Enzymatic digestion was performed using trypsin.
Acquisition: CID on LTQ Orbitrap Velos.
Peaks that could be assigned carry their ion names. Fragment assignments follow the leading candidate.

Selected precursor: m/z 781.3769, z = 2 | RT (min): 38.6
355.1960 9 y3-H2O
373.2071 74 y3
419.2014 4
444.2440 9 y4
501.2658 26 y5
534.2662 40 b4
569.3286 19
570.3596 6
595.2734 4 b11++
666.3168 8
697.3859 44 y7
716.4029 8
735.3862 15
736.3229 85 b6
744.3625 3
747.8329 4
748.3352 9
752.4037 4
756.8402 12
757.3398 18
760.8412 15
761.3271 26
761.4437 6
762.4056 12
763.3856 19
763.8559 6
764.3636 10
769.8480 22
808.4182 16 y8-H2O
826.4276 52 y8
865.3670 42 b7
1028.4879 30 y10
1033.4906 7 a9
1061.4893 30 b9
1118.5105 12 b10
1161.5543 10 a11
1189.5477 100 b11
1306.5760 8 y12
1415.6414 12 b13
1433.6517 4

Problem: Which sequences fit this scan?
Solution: VRYDSDEPVGAPEK - 0.99